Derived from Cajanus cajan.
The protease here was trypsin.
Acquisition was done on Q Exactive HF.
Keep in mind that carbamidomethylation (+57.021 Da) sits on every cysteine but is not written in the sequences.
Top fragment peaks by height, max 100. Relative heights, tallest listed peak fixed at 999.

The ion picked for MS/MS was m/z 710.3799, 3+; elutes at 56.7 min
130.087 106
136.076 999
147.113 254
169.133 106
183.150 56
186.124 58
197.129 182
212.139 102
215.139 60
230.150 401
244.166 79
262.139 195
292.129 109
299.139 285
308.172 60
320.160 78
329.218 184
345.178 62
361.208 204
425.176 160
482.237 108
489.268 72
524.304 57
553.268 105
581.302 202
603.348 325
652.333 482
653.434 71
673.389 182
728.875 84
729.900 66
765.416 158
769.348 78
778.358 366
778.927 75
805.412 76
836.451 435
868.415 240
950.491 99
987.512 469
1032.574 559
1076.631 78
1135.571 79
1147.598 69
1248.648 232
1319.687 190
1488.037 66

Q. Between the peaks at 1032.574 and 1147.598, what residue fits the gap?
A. The peaks are 115.024 apart, matching aspartate (D) with residue mass 115.027.

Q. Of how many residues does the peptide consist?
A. Peptide length = 20 residues.

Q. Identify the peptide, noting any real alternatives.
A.
1. TKVSSAVHATDPVAIYQVDK (prob. 0.99)

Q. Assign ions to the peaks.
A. y1 = 147.11 | y2 = 262.14 | y3 = 361.21 | y4 = 489.27 | y5 = 652.33 | y6 = 765.42 | y7 = 836.45 | y9 = 1032.57 | y10 = 1147.60 | y11 = 1248.65 | y12 = 1319.69 | y13++ = 728.88 | y18++ = 950.49 | b2 = 230.15 | b3 = 329.22 | b7 = 673.39 | y1-NH3 = 130.09 | y15-NH3++ = 805.41 | b2-H2O = 212.14 | internal PV-CO = 169.13 | internal PV = 197.13 | internal YQ = 292.13 | internal AVH = 308.17 | internal VSSA = 345.18 | internal HATD = 425.18 | imm. Y = 136.08

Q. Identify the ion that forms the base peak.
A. The annotation at m/z 136.076 is imm. Y, which stands for the immonium ion of tyrosine.

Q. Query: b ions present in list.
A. b2, b3 and b7.

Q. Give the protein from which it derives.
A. Fasciclin-like arabinogalactan protein 7 (KK1_030211, A0A151RZZ4), residues 164 to 183.

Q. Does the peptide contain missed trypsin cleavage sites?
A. 1 left uncut: after K2.